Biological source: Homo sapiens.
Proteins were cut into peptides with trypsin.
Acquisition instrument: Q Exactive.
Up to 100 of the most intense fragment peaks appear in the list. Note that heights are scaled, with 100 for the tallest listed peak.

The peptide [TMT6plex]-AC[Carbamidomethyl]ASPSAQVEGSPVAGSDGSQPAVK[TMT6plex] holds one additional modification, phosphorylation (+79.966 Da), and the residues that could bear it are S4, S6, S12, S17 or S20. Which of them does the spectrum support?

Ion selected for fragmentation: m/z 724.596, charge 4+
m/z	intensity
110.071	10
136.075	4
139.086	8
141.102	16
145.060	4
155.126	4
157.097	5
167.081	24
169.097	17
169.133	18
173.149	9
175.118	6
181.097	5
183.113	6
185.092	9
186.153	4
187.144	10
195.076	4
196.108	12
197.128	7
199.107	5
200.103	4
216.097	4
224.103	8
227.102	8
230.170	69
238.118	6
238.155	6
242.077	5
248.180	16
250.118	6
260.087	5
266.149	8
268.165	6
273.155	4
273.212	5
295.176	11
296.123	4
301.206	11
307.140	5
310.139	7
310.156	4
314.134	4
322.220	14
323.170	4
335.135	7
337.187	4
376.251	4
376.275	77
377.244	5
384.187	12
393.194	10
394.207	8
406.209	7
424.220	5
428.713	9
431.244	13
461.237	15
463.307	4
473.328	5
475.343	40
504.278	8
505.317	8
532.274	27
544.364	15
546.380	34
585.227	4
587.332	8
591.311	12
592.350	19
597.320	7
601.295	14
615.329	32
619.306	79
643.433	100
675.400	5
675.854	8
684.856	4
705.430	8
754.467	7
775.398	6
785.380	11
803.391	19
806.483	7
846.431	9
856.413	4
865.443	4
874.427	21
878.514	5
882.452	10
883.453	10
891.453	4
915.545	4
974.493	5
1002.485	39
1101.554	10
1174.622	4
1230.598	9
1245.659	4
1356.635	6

The modification must be on S12, not on S17, to fit y10+ at 1174.622 and y11+ at 1245.659. Fits S12, not S6: b6+ at 803.391, b7+ at 874.427 and b8+ at 1002.485. Looking at b4+ at 619.306, b7+ at 874.427 and b8+ at 1002.485, the match is with S12, not with S4. The modification resides on S12; written in full, [TMT6plex]-AC[Carbamidomethyl]ASPSAQVEGS[Phospho]PVAGSDGSQPAVK[TMT6plex].

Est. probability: 99%
Peak labels: 376.275: y1+, 475.343: y2+, 546.380: y3+, 643.433: y4+, 322.220: y4++, 915.545: y7+, 1174.622: y10+, 1245.659: y11+, 301.206: b1+, 461.237: b2+, 532.274: b3+, 619.306: b4+, 803.391: b6+, 874.427: b7+, 1002.485: b8+, 1101.554: b9+, 1230.598: b10+, 754.467: y5-NH3+, 601.295: b4-H2O+, 785.380: b6-H2O+, 856.413: b7-H2O+, 1356.635: b12-H3PO4+, 273.212: a1+, 504.278: a3+, 591.311: a4+, 775.398: a6+, 846.431: a7+, 974.493: a8+, 141.102: int(PA-CO), 145.060: int(GS), 157.097: int(SP-CO), 167.081: int(SP-H2O), 169.097: int(PA), 169.133: int(PV-CO), 185.092: int(SP), 197.128: int(PV), 200.103: int(AQ), 216.097: int(SQ), 242.077: int(GSD-H2O), 260.087: int(GSD), 268.165: int(PVA), 384.187: int(PSAQ), 230.170: tag ion